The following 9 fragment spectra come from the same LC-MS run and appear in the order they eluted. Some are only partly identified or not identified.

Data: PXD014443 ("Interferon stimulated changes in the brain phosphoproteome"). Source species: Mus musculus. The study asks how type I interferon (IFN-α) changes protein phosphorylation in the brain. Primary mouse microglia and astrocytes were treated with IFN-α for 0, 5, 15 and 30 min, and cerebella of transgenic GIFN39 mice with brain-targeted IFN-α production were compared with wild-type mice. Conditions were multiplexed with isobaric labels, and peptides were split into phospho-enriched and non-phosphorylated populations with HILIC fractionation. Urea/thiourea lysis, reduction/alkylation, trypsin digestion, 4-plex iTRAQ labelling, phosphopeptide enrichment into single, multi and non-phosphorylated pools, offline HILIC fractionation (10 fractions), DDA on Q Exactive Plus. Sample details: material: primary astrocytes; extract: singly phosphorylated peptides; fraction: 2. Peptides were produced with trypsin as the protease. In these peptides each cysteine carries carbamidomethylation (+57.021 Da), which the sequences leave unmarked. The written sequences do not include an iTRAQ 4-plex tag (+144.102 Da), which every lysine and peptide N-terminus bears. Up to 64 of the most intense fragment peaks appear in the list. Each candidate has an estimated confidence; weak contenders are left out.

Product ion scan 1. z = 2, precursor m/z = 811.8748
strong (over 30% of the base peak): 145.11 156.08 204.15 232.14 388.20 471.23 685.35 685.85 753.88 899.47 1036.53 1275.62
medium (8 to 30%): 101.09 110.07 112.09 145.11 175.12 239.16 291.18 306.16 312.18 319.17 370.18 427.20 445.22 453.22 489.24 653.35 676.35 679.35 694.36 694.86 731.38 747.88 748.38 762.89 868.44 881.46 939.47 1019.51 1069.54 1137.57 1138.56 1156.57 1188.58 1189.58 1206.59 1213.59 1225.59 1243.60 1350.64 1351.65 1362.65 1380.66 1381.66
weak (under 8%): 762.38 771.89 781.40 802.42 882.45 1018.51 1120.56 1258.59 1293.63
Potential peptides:
1. SSS(+79.97)TPASQNNLRH (85%)
2. SSST(+79.97)PASQNNLRH (15%)
Taxon: Mus musculus
Fragment assignments (best match):
156.08  y1
312.18  y2
653.35  y5
781.40  y6
868.44  y7
939.47  y8
1036.53  y9
1137.57  y10
232.14  b1
319.17  b2
1018.51  y9-H2O
1019.51  y9-NH3
1120.56  y10-NH3
1206.59  y11-H3PO4
1293.63  y12-H3PO4
388.20  b3-H3PO4
489.24  b4-H3PO4
1213.59  b11-H3PO4
685.35  b12-H3PO4 2+
204.15  a1
291.18  a2
762.89  parent-H3PO4 2+
110.07  immonium H
112.09  immonium R-NH3
145.11  whole tag
685.85  b12-H3PO4 2+ M+1

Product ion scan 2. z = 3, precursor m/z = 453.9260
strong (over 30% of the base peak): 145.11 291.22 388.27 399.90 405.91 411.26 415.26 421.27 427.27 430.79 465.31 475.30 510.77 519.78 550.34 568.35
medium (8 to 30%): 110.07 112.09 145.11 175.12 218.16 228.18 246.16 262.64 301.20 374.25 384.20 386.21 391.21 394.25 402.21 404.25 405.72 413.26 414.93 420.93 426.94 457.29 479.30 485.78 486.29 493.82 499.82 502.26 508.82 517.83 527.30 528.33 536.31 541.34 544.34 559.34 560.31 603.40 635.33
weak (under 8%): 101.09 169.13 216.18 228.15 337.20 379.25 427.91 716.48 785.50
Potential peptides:
1. TSS(+79.97)IKSPK (75%)
2. TS(+79.97)SIKSPK (20%)
Taxon: Mus musculus
Fragment assignments (best match):
291.22  y1
388.27  y2
475.30  y3
374.25  y4 2+
430.79  y5 2+
246.16  b1
457.29  y3-H2O
465.31  y6-H3PO4 2+
508.82  y7-H3PO4 2+
402.21  b3-H3PO4
394.25  b5-H3PO4 2+
486.29  b7-H3PO4 2+
218.16  a1
421.27  parent-H3PO4 3+
145.11  whole tag

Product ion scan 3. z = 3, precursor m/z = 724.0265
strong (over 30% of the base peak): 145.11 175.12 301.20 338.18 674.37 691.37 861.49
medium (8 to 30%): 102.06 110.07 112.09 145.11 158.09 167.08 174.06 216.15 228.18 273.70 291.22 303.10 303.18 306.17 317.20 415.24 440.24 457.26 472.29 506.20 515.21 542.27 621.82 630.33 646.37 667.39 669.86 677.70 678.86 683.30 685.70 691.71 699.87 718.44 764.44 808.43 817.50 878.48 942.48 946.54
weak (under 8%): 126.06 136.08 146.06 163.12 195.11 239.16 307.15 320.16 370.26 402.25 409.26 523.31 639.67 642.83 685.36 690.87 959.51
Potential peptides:
1. AEQS(+79.97)PVSSDVEVSSPKR (90%)
Fragment assignments:
175.12  y1
718.44  y5
817.50  y6
409.26  y6 2+
946.54  y7
523.31  y8 2+
216.15  b1
158.09  y1-NH3
542.27  b4-H3PO4
317.20  a2
691.37  parent-H3PO4 3+
102.06  immonium E
112.09  immonium R-NH3
145.11  whole tag

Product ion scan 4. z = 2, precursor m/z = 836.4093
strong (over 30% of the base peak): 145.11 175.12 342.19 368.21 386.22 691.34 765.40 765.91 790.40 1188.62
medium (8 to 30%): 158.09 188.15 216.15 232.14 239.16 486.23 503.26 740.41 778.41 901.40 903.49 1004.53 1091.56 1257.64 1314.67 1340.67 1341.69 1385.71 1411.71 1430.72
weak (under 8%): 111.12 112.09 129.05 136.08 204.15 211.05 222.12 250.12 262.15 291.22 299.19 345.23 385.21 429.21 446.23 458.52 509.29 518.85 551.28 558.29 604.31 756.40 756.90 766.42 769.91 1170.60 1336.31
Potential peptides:
1. ATS(+79.97)PSTLVSTGPSSR (95%)
Taxon: Mus musculus
Fragment assignments:
175.12  y1
262.15  y2
446.23  y4
503.26  y5
604.31  y6
691.34  y7
790.40  y8
903.49  y9
1004.53  y10
1091.56  y11
1188.62  y12
216.15  b1
158.09  y1-NH3
429.21  y4-NH3
486.23  y5-NH3
1170.60  y12-H2O
1257.64  y13-H3PO4
299.19  b2-H2O
386.22  b3-H3PO4
188.15  a1
112.09  immonium R-NH3
145.11  whole tag

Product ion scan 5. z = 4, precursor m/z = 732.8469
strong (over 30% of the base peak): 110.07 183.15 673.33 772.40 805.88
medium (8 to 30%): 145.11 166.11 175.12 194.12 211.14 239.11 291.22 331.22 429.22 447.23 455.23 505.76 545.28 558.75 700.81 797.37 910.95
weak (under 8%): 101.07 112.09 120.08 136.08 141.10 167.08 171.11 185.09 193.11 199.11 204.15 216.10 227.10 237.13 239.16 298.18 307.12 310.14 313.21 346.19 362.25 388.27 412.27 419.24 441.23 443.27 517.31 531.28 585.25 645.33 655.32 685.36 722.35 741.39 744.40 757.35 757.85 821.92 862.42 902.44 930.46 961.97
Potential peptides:
1. SNTPEVHTPLPISQS(+79.97)PENESNDRR (80%)
2. SNTPEVHTPLPIS(+79.97)QSPENESNDRR (15%)
Taxon: Mus musculus
Fragment assignments (best match):
175.12  y1
331.22  y2
166.11  y2 2+
558.75  y9 2+
346.19  b2
447.23  b3
673.33  b5
772.40  b6
455.23  b7 2+
505.76  b8 2+
313.21  y2-H2O
700.81  y12-H3PO4 2+
757.35  y13-H3PO4 2+
805.88  y14-H3PO4 2+
862.42  y15-H3PO4 2+
910.95  y16-H3PO4 2+
429.22  b3-H2O
655.32  b5-H2O
545.28  b9-H2O 2+
204.15  a1
419.24  a3
645.33  a5
744.40  a6
171.11  int TP-CO
183.15  int PL-CO
199.11  int TP
211.14  int PL
216.10  int NT
227.10  int PE
237.13  int VH
239.11  int HT
298.18  int PIS
101.07  immonium Q
110.07  immonium H
112.09  immonium R-NH3
145.11  whole tag
757.85  y13-H3PO4 2+ M+1

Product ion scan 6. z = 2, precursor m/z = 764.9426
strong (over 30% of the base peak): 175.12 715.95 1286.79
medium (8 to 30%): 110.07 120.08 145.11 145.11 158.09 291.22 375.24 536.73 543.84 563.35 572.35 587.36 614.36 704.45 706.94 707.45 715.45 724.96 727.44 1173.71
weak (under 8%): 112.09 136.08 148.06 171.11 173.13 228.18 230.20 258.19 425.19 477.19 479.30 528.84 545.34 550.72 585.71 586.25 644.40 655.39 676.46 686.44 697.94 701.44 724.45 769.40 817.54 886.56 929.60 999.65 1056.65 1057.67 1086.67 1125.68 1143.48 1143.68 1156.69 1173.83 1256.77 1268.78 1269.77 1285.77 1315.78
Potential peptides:
1. LSSKLS(+79.97)AVSLR (99%)
Taxon: Mus musculus
Fragment assignments:
175.12  y1
375.24  y3
545.34  y5
258.19  b1
704.45  b4
817.54  b5
158.09  y1-NH3
614.36  y6-H3PO4
727.44  y7-H3PO4
999.65  y8-H3PO4
1086.67  y9-H3PO4
543.84  y9-H3PO4 2+
1173.71  y10-H3PO4
587.36  y10-H3PO4 2+
686.44  b4-H2O
886.56  b6-H3PO4
479.30  b7-H3PO4 2+
528.84  b8-H3PO4 2+
572.35  b9-H3PO4 2+
230.20  a1
676.46  a4
715.95  parent-H3PO4 2+
171.11  int AV
112.09  immonium R-NH3
145.11  whole tag

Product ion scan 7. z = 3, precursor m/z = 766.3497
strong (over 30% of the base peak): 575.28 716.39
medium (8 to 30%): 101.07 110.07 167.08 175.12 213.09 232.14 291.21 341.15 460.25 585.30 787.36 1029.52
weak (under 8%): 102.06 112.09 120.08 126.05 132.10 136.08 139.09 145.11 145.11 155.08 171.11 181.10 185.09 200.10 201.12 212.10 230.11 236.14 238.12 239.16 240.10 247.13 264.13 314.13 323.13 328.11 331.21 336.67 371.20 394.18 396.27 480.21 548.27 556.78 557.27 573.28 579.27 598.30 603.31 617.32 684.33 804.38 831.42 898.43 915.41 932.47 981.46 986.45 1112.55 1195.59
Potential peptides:
1. SVEDPDQATT(+79.97)PTDVRDVDL (98%)
Taxon: Mus musculus
Fragment assignments:
132.10  y1
247.13  y2
617.32  y5
716.39  y6
831.42  y7
932.47  y8
1029.52  y9
232.14  b1
331.21  b2
460.25  b3
575.28  b4
787.36  b6
915.41  b7
986.45  b8
1112.55  y10-H3PO4
556.78  y10-H3PO4 2+
557.27  b4-H2O
185.09  int DP-CO
200.10  int QA
213.09  int DP
314.13  int PTD
328.11  int DPD
341.15  int PDQ
371.20  int DVR
684.33  int PTDVRD
101.07  immonium Q
102.06  immonium E
112.09  immonium R-NH3
145.11  whole tag

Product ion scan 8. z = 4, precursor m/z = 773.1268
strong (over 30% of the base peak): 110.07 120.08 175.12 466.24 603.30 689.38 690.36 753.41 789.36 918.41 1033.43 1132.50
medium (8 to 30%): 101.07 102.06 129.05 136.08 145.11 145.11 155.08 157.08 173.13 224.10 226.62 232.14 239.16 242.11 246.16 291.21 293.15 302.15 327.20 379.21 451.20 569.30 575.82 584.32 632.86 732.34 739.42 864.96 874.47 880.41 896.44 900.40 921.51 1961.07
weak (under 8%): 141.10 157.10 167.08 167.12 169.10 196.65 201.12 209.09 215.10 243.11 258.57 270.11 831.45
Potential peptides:
1. TLS(+79.97)FDTSKLNQPGSIVDEGEHSFGR (90%)
Taxon: Mus musculus
Fragment assignments:
175.12  y1
232.14  y2
379.21  y3
466.24  y4
603.30  y5
302.15  y5 2+
732.34  y6
789.36  y7
918.41  y8
1033.43  y9
1132.50  y10
246.16  b1
293.15  y5-H2O 2+
900.40  y8-H2O
690.36  b5-H3PO4
575.82  b8-H3PO4 2+
689.38  b10-H3PO4 2+
753.41  b11-H3PO4 2+
155.08  int PG
173.13  int SI-CO
201.12  int SI
215.10  int VD
224.10  int PGS-H2O
242.11  int PGS
243.11  int NQ
569.30  int PGSIVD
101.07  immonium Q
102.06  immonium E
110.07  immonium H
120.08  immonium F
145.11  whole tag

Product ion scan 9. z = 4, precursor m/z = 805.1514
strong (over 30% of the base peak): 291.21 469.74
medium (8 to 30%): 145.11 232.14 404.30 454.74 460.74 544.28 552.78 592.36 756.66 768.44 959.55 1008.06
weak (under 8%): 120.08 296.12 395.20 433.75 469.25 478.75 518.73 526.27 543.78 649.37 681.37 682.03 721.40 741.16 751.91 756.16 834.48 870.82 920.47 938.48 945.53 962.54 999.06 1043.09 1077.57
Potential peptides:
1. SYS(+79.97)SKDPS(+79.97)PTLASKVDQLEGMLK (50%)
2. SYSS(+79.97)KDPS(+79.97)PTLASKVDQLEGMLK (45%)
Taxon: Mus musculus
Fragment assignments (best match):
291.21  y1
404.30  y2
592.36  y4
721.40  y5
834.48  y6
962.54  y7
1077.57  y8
768.44  y11 2+
959.55  y15 2+
232.14  b1
395.20  b2
518.73  b6 2+
945.53  y7-NH3
938.48  b6-H3PO4
469.74  b6-H3PO4 2+
145.11  whole tag